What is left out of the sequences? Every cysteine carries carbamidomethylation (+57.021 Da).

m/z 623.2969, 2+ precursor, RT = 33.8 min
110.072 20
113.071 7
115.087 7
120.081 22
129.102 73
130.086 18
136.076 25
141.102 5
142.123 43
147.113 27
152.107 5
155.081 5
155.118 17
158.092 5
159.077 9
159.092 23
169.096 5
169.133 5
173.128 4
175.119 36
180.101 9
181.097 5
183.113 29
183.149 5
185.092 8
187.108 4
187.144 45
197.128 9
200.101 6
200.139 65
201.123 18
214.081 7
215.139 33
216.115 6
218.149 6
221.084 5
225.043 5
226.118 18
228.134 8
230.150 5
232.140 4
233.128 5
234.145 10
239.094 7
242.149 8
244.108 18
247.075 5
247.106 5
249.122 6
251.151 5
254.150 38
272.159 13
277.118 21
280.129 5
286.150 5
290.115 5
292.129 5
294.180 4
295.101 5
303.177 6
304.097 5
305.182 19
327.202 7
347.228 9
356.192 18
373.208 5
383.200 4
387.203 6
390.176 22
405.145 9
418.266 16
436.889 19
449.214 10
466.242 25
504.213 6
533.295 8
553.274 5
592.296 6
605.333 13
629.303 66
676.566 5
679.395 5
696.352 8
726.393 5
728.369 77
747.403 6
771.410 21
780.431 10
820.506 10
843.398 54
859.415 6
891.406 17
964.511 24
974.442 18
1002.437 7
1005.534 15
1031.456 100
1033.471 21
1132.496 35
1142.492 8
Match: ITGMDVYYQR
Certainty: very strong
Chemical formula: C55H84N14O17S; Calculated monoisotopic mass: 1244.5860 Da; Precursor error: -5.4 ppm; Explained intensity: 40%; Bond coverage: 9 of 9; Source protein: Low-density lipoprotein receptor-related protein 1B (LRP1B, Q9NZR2); Residues: 3923-3932; Protein's organism: Homo sapiens; Neutral mass: 1244.579 Da
Labelled peaks: [(136.076, "Imm-Y"), (158.092, "y1-NH3"), (175.119, "y1"), (187.144, "a2"), (197.128, "b2-H2O"), (215.139, "b2"), (254.150, "b3-H2O"), (272.159, "b3"), (286.150, "y2-NH3"), (290.115, "internal-TGM"), (303.177, "y2"), (304.097, "internal-GMD"), (405.145, "internal-TGMD"), (449.214, "y3-NH3"), (466.242, "y3"), (629.303, "y4"), (728.369, "y5"), (843.398, "y6"), (974.442, "y7"), (1031.456, "y8"), (1132.496, "y9")]

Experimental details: This sample is of Homo sapiens origin. Protein digestion was performed with trypsin. MS/MS fragmentation: HCD.